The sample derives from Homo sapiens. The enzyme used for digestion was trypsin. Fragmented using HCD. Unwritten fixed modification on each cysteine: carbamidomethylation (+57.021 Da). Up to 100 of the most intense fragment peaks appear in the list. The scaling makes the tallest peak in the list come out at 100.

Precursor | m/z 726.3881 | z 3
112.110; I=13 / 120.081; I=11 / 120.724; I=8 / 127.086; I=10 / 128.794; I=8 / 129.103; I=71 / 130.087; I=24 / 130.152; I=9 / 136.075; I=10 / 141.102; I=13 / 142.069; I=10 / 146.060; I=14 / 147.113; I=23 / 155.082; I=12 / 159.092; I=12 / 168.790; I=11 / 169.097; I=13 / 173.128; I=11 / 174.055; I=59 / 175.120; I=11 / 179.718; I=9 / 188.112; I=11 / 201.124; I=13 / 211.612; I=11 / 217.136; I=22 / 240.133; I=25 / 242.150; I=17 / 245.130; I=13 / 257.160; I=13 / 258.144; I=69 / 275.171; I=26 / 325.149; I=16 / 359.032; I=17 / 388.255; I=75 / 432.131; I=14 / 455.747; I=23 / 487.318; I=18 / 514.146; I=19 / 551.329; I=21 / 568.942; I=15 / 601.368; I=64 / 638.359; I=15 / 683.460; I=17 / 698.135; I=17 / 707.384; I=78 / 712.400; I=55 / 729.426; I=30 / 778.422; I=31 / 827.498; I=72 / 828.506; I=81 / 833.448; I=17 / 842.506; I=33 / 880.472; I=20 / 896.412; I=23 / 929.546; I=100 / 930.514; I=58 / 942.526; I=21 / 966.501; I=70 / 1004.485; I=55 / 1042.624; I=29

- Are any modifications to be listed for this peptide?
  None.

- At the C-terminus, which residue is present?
  Lysine, K.

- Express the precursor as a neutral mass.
  The expression (m/z − 1.00728) × 3 evaluates to 2176.142 Da.

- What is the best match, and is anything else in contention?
  EKMKGELGMMLSLQNVIQK
Assignment confidence: very high, 99%

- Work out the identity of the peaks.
  147.11 y1 +K; 275.17 y2 +Q; 388.26 y3 +I; 487.32 y4 +V; 601.37 y5 +N; 729.43 y6 +Q; 842.51 y7 +L; 929.55 y8 +S; 1042.62 y9 +L; 258.14 b2 +EK; 1004.49 b9; 129.10 y1-H2O; 130.09 y1-NH3; 257.16 y2-H2O; 712.40 y6-NH3; 240.13 b2-H2O

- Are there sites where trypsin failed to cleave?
  2; cleavage was missed after K2 and K4.

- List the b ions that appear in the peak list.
  b2 and b9.

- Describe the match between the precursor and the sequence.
  Against the calculated m/z of 726.3879, the error is +0.3 ppm.